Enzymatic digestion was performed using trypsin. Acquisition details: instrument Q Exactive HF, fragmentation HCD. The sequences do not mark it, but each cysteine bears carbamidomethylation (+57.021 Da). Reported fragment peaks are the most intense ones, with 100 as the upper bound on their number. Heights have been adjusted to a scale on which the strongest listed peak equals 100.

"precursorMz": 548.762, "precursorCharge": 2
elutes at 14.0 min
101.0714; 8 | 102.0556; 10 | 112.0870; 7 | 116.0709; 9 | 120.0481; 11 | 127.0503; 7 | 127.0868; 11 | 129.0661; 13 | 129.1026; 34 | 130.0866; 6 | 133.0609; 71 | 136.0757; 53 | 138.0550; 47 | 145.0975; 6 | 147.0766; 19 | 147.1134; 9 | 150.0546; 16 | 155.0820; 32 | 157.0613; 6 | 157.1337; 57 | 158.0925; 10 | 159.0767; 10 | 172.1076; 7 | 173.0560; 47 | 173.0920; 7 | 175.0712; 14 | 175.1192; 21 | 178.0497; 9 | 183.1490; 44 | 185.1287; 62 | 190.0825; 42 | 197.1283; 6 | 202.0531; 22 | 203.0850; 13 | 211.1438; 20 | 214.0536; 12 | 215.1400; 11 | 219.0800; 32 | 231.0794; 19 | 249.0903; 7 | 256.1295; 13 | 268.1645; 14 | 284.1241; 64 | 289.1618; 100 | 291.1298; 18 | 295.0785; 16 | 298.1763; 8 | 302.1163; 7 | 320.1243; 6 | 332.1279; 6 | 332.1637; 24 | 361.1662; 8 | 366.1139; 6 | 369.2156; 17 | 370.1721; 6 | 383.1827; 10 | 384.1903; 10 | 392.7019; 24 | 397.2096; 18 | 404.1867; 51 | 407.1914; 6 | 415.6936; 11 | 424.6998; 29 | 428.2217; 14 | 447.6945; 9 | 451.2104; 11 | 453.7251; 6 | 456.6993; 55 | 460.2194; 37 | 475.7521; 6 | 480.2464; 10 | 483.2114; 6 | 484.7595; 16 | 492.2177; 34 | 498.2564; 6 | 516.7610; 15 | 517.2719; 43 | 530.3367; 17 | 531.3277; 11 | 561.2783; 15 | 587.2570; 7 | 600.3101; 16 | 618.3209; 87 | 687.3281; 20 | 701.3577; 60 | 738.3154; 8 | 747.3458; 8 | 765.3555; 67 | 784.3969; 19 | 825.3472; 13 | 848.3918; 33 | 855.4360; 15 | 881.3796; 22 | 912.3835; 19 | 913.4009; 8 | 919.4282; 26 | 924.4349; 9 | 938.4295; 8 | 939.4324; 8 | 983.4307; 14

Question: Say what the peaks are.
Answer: y1 (175.12) | y3 (289.16) | y4 (404.19) | y5 (517.27) | y6 (618.32) | y7 (765.36) | y7(2+) (383.18) | y8 (912.38) | y8(2+) (456.70) | y9 (983.43) | y9(2+) (492.22) | b2 (185.13) | b3 (332.16) | y1-17 (158.09) | y6-18 (600.31) | y7-64 (701.36) | y7-18 (747.35) | y8-64 (848.39) | y8-64(2+) (424.70) | y8-18(2+) (447.69) | y9-64 (919.43) | y9-64(2+) (460.22) | y9-18(2+) (483.21) | b3-64 (268.16) | a2 (157.13) | prec-64(2+) (516.76) | internal-AM[Oxidation]M[Oxidation] (366.11) | imm R-17 (112.09)

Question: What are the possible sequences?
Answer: IAM[Oxidation]M[Oxidation]TLDGGR
Confidence: 99%

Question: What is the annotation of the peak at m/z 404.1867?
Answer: The peak at m/z 404.1867 comes from y4, that is, the last 4 residues (DGGR), charge 1+.

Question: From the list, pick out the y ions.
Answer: y1, y3, y4, y5, y6, y7, y8 and y9.

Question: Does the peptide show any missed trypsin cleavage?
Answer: None were missed.